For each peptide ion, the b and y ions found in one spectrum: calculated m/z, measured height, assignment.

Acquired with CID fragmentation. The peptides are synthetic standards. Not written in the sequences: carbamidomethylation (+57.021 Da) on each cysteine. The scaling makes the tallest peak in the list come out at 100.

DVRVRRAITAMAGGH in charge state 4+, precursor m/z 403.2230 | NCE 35
156.0768  19 y1
171.0820  1 y4++
186.1055  1 b3++
213.0982  4 y2
215.1026  1 b2
236.6023  4 y5++
261.4963  2 b6+++
270.1197  9 y3
272.1208  1 y6++
285.1754  2 b7+++
313.6903  4 b5++
322.8700  4 b8+++
328.8396  1 y10+++
341.1568  27 y4
356.5526  11 b9+++
371.2037  7 b3
380.2316  15 b10+++
391.7408  24 b6++
413.8961  2 y12+++
414.7053  9 y9++
423.9118  17 b11+++
427.2594  1 b7++
447.5908  37 b12+++
465.9298  2 y13+++
466.5980  62 b13+++
470.2722  3 b4
472.1973  10 y5
485.6051  100 b14+++
492.7558  4 y10++
534.3253  1 b9++
543.2344  3 y6
569.8438  26 b10++
570.8064  4 y11++
626.3733  1 b5
635.3641  18 b11++
644.2820  2 y7
670.8826  5 b12++
698.3911  1 y13++
699.3934  4 b13++
757.3661  1 y8
984.5043  1 y10

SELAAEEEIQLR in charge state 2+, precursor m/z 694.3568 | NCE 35
217.0819  12 b2
288.2030  33 y2
330.1660  27 b3
394.2191  1 y6++
401.2031  25 b4
416.2616  77 y3
472.2402  25 b5
494.2589  2 y8++
529.3456  52 y4
586.3195  49 y10++
601.2828  31 b6
650.8408  1 y11++
658.3882  45 y5
730.3254  21 b7
787.4308  76 y6
859.3680  34 b8
916.4734  100 y7
972.4520  54 b9
987.5106  94 y8
1058.5476  49 y9
1100.5106  31 b10
1171.6317  10 y10
1213.5947  28 b11

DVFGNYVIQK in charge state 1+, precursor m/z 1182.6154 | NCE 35
362.1711  2 b3
388.2554  40 y3
419.1925  3 b4
487.3239  48 y4
533.2354  12 b5
650.3872  50 y5
696.2988  100 b6
764.4301  36 y6
795.3672  70 b7
821.4516  56 y7
908.4512  50 b8
968.5200  84 y8
1036.5098  27 b9
1067.5884  100 y9

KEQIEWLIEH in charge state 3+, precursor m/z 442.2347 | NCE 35
143.0633  1 y2++
156.0768  35 y1
199.6053  8 y3++
250.1474  3 b4++
256.1474  16 y4++
258.1448  5 b2
285.1194  10 y2
314.6687  34 b5++
349.1870  69 y5++
386.2034  11 b3
398.2034  100 y3
407.7083  42 b6++
413.7083  11 y6++
464.2504  54 b7++
470.2504  6 y7++
499.2875  35 b4
511.2875  51 y4
520.7924  14 b8++
534.2797  1 y8++
585.3137  10 b9++
598.8010  15 y9++
628.3301  46 b5
697.3668  58 y5
814.4094  22 b6
826.4094  2 y6
927.4935  3 b7
939.4935  1 y7
1040.5775  1 b8

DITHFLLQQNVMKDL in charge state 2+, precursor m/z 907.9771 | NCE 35
330.1660  1 b3
375.2238  12 y3
420.7343  1 b7++
424.2207  1 y7++
467.2249  7 b4
484.7636  1 b8++
488.2500  2 y8++
506.2643  12 y4
548.7929  1 b9++
601.3341  2 y10++
605.3327  7 y5
605.8144  7 b10++
614.2933  18 b5
655.3486  13 b11++
719.3756  9 y6
720.8688  5 b12++
727.3774  23 b6
743.3978  18 y12++
784.9163  3 b13++
793.9216  17 y13++
840.4614  25 b7
842.4298  100 b14++
847.4342  8 y7
850.4636  8 y14++
968.5200  16 b8
975.4928  12 y8
1088.5769  19 y9
1096.5786  12 b9
1201.6609  20 y10
1210.6215  10 b10
1309.6899  34 b11
1348.7294  17 y11
1440.7303  28 b12
1485.7882  3 y12
1568.8253  1 b13
1586.8359  1 y13